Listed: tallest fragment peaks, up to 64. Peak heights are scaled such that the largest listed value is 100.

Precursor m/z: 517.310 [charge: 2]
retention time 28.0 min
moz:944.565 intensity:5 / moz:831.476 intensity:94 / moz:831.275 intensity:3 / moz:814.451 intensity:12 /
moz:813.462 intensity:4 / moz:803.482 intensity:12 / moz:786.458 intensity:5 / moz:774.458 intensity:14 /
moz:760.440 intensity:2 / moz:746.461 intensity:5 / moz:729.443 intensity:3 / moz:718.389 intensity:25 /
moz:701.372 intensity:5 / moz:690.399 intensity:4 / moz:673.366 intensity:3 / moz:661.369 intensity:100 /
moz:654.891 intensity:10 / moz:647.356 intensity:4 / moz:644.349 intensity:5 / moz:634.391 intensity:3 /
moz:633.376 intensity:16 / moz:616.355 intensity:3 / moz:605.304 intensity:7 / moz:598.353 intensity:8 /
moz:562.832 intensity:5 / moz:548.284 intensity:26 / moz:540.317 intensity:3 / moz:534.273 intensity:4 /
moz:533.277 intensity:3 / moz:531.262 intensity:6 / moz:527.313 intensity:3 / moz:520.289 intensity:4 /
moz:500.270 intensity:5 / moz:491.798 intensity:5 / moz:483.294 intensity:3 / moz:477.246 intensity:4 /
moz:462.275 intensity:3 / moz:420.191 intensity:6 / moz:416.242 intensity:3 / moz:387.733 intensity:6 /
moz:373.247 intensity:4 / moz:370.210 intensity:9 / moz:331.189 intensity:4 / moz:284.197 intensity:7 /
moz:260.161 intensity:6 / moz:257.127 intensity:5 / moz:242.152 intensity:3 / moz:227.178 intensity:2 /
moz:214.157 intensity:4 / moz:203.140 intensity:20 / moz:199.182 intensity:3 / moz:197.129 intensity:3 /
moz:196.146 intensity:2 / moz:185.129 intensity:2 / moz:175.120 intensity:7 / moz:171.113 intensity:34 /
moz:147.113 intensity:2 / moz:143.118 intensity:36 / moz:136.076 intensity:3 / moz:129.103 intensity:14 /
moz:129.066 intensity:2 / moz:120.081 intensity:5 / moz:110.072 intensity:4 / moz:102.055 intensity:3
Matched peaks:
  203.140 y2
  260.161 y3
  373.247 y4
  477.246 b4
  548.284 b5
  661.369 b6
  331.189 b6++
  774.458 b7
  387.733 b7++
  831.476 b8
  416.242 b8++
  944.565 b9
  185.129 y2-H2O
  242.152 y3-H2O
  531.262 b5-NH3
  644.349 b6-NH3
  813.462 b8-H2O
  814.451 b8-NH3
  520.289 a5
  633.376 a6
  746.461 a7
  803.482 a8
  143.118 internal IG-CO
  171.113 internal IG
  199.182 internal II-CO
  227.178 internal II
  257.127 internal NAA
  284.197 internal IIG
  370.210 internal NAAI
  420.191 internal YNAA
  136.076 Imm-Y
Possible peptides:
  KYNAAIIGLA | 0.99
Calculated monoisotopic mass: 1032.5968 Da | Bond coverage: 6 of 9 | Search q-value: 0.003 | Measured neutral mass: 1032.605 Da | Specificity: one end was not made by the enzyme

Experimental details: The specimen is from Desulfofundulus sp. TPOSR. Sample details: strain: TPOSR (DSM 110707); genome: GCF_011393055.1; material: cells; treatment: lactate (20 mM) as electron donor; time: mid-exponential phase. Proteolysis was carried out with trypsin. Acquired on Orbitrap Exploris 480 with HCD.